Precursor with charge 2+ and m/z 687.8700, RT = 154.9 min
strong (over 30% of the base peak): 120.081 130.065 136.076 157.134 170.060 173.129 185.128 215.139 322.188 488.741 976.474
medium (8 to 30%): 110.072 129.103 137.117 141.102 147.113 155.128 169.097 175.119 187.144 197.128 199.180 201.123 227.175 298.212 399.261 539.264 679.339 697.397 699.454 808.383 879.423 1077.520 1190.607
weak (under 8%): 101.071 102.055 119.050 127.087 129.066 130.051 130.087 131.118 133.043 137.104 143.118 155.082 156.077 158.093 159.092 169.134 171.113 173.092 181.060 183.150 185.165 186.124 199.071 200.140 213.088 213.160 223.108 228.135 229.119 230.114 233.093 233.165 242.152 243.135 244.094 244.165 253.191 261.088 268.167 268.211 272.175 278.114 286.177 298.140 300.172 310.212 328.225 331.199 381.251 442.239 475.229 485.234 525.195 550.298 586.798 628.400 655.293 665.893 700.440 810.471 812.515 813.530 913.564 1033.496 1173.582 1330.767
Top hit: ALITPAEELDFR, probability 99%
Mods: none | Formula: C62H99N15O20 | Calculated monoisotopic mass: 1373.7191 Da | Intensity explained: 56% | Backbone bonds with an ion: 9 of 11 | Taxon: Homo sapiens | Observed mass: 1373.725 Da
Fragment assignments: 175.119 y1 +R, 322.188 y2 +F, 550.298 y4 +LD, 679.339 y5 +E, 808.383 y6 +E, 879.423 y7 +A, 976.474 y8 +P, 488.741 y8(2+), 1077.520 y9 +T, 539.264 y9(2+), 1190.607 y10 +I, 185.128 b2 +AL, 298.212 b3 +I, 399.261 b4 +T, 158.093 y1-NH3, 1173.582 y10-NH3, 586.798 y10-H2O(2+), 381.251 b4-H2O, 157.134 a2, 141.102 internal PA-CO, 169.097 internal PA, 187.144 internal IT-CO, 197.128 internal IT-H2O, 199.180 internal LI-CO, 201.123 internal LD-CO, 215.139 internal IT, 227.175 internal LI, 229.119 internal LD, 243.135 internal EL, 298.140 internal PAE, 310.212 internal LIT-H2O, 328.225 internal LIT, 655.293 internal PAEELD, 102.055 E immonium, 120.081 F immonium

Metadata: The sample was prepared from Homo sapiens. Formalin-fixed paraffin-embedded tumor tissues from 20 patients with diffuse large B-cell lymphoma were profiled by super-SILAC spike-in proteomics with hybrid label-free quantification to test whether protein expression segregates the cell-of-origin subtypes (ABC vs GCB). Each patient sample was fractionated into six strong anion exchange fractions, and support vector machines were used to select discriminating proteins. Sample conditions: material: formalin-fixed paraffin-embedded tumor tissue; clinical group: diffuse large B-cell lymphoma; mixed: patient tumor and super-SILAC cell line standard; extract: tryptic peptides, strong anion exchange fractionation. How were the ions fragmented? By HCD.